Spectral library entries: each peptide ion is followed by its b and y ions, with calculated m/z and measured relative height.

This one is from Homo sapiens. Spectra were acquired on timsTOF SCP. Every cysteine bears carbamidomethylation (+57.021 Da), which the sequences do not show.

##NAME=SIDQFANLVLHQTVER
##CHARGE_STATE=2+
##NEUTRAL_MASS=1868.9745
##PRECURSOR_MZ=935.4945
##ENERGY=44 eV
M/Z & I & annotation \\
444.209 & 769 & b4 \\
504.278 & 335 & y4 \\
769.395 & 999 & y6 \\
776.357 & 361 & b7 \\
882.479 & 907 & y7 \\
$$$$

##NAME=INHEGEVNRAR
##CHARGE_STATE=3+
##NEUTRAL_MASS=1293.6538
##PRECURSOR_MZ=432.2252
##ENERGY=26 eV
M/Z & I & annotation \\
308.188 & 256 & y5^2 \\
365.193 & 433 & b3 \\
401.220 & 447 & y7^2 \\
465.741 & 999 & y8^2 \\
494.236 & 192 & b4 \\
516.300 & 279 & y4 \\
534.271 & 601 & y9^2 \\
551.257 & 238 & b5 \\
591.292 & 482 & y10^2 \\
615.369 & 171 & y5 \\
680.300 & 139 & b6 \\
801.433 & 142 & y7 \\
930.475 & 401 & y8 \\
$$$$

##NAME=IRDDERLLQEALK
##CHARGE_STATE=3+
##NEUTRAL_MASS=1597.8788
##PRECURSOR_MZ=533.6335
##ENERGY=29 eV
M/Z & I & annotation \\
260.197 & 473 & y2 \\
331.234 & 230 & y3 \\
385.219 & 240 & b3 \\
393.199 & 82 & b6^2 \\
449.741 & 273 & b7^2 \\
460.277 & 394 & y4 \\
485.806 & 483 & y8^2 \\
500.246 & 999 & b4 \\
506.283 & 352 & b8^2 \\
550.327 & 680 & y9^2 \\
570.312 & 592 & b9^2 \\
588.335 & 312 & y5 \\
607.841 & 197 & y10^2 \\
629.289 & 322 & b5 \\
634.833 & 700 & b10^2 \\
665.354 & 352 & y11^2 \\
670.352 & 838 & b11^2 \\
701.419 & 368 & y6 \\
726.894 & 746 & b12^2 \\
814.503 & 187 & y7 \\
$$$$

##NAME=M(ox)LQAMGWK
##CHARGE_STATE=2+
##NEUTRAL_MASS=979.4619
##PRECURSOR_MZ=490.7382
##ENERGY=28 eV
M/Z & I & annotation \\
333.192 & 978 & y2 \\
389.185 & 874 & b3 \\
390.214 & 999 & y3 \\
521.254 & 833 & y4 \\
592.291 & 677 & y5 \\
720.350 & 677 & y6 \\
$$$$

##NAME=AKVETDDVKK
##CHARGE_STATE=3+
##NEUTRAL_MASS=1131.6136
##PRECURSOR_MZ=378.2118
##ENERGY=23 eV
M/Z & I & annotation \\
275.208 & 566 & y2 \\
374.276 & 999 & y3 \\
489.303 & 445 & y4 \\
604.330 & 401 & y5 \\
644.325 & 255 & b6 \\
705.378 & 598 & y6 \\
834.420 & 471 & y7 \\
$$$$

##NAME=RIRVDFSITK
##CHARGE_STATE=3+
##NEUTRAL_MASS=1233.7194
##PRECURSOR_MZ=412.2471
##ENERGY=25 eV
M/Z & I & annotation \\
320.698 & 566 & b5^2 \\
361.245 & 220 & y3 \\
394.232 & 511 & b6^2 \\
437.748 & 999 & b7^2 \\
448.277 & 228 & y4 \\
494.290 & 704 & b8^2 \\
544.814 & 594 & b9^2 \\
874.489 & 409 & b7 \\
$$$$

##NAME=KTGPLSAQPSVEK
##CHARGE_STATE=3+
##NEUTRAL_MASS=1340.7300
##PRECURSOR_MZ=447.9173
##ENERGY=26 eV
M/Z & I & annotation \\
384.224 & 770 & b4 \\
462.256 & 528 & y4 \\
497.308 & 554 & b5 \\
559.309 & 999 & y5 \\
584.340 & 146 & b6 \\
655.377 & 375 & b7 \\
687.367 & 528 & y6 \\
$$$$

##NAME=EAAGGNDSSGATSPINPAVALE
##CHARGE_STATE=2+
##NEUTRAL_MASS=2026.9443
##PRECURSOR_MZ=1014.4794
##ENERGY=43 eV
M/Z & I & annotation \\
261.145 & 999 & y2 \\
502.287 & 481 & y5 \\
599.340 & 867 & y6 \\
713.383 & 710 & y7 \\
917.360 & 409 & b11 \\
1010.552 & 409 & y10 \\
1105.439 & 349 & b13 \\
1429.619 & 470 & b16 \\
$$$$

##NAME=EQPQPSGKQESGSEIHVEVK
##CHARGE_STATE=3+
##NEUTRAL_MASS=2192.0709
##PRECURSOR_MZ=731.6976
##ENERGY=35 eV
M/Z & I & annotation \\
246.181 & 291 & y2 \\
258.108 & 679 & b2 \\
355.161 & 470 & b3 \\
375.224 & 519 & y3 \\
426.714 & 402 & b8^2 \\
474.292 & 475 & y4 \\
483.220 & 422 & b4 \\
611.351 & 524 & y5 \\
671.336 & 417 & y12^2 \\
724.435 & 296 & y6 \\
763.894 & 417 & y14^2 \\
807.410 & 412 & y15^2 \\
855.936 & 999 & y16^2 \\
860.400 & 344 & b16^2 \\
919.966 & 456 & y17^2 \\
968.492 & 645 & y18^2 \\
974.456 & 422 & b18^2 \\
997.531 & 242 & y9 \\
1084.563 & 310 & y10 \\
$$$$

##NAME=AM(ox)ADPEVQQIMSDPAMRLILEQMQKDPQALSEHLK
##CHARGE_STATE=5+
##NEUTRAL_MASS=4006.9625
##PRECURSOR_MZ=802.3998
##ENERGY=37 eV
M/Z & I & annotation \\
397.256 & 785 & y3 \\
405.144 & 650 & b4 \\
511.785 & 738 & y9^2 \\
613.330 & 761 & y5 \\
631.239 & 999 & b6 \\
697.375 & 618 & y12^2 \\
726.414 & 468 & y6 \\
730.308 & 579 & b7 \\
797.452 & 547 & y7 \\
858.366 & 190 & b8 \\
986.425 & 515 & b9 \\
1022.563 & 460 & y9 \\
1099.509 & 325 & b10 \\
$$$$

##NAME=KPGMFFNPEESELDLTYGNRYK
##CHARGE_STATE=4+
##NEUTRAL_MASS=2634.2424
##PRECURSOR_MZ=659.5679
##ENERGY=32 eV
M/Z & I & annotation \\
310.176 & 580 & y2 \\
400.706 & 664 & y6^2 \\
411.702 & 658 & b7^2 \\
414.217 & 625 & b4 \\
460.228 & 619 & b8^2 \\
466.277 & 973 & y3 \\
561.285 & 658 & b5 \\
565.285 & 786 & y9^2 \\
580.320 & 303 & y4 \\
621.828 & 503 & y10^2 \\
637.342 & 438 & y5 \\
686.349 & 677 & y11^2 \\
708.354 & 999 & b6 \\
729.865 & 438 & y12^2 \\
794.386 & 213 & y13^2 \\
800.405 & 580 & y6 \\
822.397 & 593 & b7 \\
858.907 & 690 & y14^2 \\
901.453 & 451 & y7 \\
907.434 & 735 & y15^2 \\
1014.537 & 142 & y8 \\
1048.492 & 297 & b9 \\
1129.564 & 335 & y9 \\
$$$$